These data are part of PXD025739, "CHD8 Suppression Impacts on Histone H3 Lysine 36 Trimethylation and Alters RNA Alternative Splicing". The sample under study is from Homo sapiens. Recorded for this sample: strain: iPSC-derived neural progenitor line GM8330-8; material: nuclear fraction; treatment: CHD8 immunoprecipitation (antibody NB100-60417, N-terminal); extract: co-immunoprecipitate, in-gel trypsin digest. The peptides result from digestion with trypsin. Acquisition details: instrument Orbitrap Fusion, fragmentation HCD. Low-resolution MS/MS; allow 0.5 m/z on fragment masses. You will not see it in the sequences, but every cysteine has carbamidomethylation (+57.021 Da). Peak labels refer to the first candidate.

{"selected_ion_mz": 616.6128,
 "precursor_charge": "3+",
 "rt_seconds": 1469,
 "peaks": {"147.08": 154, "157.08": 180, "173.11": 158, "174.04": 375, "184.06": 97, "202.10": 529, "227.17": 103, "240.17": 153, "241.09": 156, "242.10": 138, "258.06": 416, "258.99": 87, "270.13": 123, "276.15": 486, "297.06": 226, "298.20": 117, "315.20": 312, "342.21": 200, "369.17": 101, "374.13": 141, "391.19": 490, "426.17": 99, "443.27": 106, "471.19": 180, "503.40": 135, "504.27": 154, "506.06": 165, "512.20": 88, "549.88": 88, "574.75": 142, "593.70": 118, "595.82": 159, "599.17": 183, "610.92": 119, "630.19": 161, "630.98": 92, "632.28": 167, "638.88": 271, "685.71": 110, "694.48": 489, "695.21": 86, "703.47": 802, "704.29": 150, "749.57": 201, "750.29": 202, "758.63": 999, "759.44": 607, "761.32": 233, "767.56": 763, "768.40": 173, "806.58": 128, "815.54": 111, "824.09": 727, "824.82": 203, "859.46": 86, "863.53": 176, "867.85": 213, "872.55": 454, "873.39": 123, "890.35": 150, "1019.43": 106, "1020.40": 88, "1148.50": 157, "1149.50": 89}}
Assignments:
m/z 147.08: y1
m/z 374.13: y3
m/z 503.40: y4
m/z 632.28: y5
m/z 761.32: y6
m/z 890.35: y7
m/z 1019.43: y8
m/z 1148.50: y9
m/z 574.75: y9++
m/z 638.88: y10++
m/z 703.47: y11++
m/z 767.56: y12++
m/z 512.20: y12+++
m/z 824.09: y13++
m/z 549.88: y13+++
m/z 867.85: y14++
m/z 202.10: b2
m/z 315.20: b3
m/z 443.27: b4
m/z 694.48: y11-H2O++
m/z 184.06: b2-H2O
m/z 174.04: a2
m/z 426.17: b4-NH3 or y10+++
m/z 610.92: precursor-H2O+++
m/z 1149.50: y9 iso1
Matches: {"NSLQEQQ(+0.98)EEEEEARK": "highly likely, 95%"}
Precursor mass error: -0.8 ppm
Bond coverage: 13 of 14
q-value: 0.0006
Taxon: Homo sapiens
Observed mass: 1846.817 Da
Residues the ladder does not order: A13-R14